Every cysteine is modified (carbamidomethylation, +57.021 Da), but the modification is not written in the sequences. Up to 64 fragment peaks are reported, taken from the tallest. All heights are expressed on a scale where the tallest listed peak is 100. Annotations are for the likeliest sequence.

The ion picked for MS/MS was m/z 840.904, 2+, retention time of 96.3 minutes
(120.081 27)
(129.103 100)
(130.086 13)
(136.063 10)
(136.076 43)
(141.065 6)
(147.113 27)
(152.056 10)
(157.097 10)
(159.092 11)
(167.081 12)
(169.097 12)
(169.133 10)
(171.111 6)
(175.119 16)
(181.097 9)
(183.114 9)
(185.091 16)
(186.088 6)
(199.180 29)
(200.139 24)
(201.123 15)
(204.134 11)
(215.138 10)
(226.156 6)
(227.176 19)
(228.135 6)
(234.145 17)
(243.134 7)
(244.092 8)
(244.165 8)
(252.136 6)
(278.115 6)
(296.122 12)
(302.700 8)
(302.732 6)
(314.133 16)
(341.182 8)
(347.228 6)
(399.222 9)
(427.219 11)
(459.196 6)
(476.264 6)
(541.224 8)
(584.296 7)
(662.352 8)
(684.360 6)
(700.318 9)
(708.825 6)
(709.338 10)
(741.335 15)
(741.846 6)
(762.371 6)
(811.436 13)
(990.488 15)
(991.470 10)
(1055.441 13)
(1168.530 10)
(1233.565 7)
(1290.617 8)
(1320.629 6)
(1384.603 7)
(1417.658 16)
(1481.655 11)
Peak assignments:
147.11	y1 +K
234.15	y2 +S
347.23	y3 +L
476.26	y4 +E
662.35	y5 +W
1055.44	y8 +DM(ox)M
1168.53	y9 +I
1384.60	y11 +SE
1481.66	y12 +P
741.34	y12++
200.14	b2 +AK
129.10	y1-H2O
130.09	y1-NH3
1417.66	y12-CH4SO
709.34	y12-CH4SO++
183.11	b2-NH3
296.12	PSE-H2O internal
314.13	PSE internal
427.22	PSEI internal
159.09	imm. W
Matches: {"AKPSEIDM(ox)MWELSK": "50%", "AKPSEIDMM(ox)WELSK": "45%"}
Same sequence; the site is what is uncertain.
Taxon: Caenorhabditis elegans
Neutral mass: 1679.793 Da

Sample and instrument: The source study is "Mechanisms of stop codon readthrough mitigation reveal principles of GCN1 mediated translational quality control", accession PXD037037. Species listed for the study: Caenorhabditis elegans and Homo sapiens. Protein digestion was performed with trypsin. Measured on Q Exactive HF (HCD).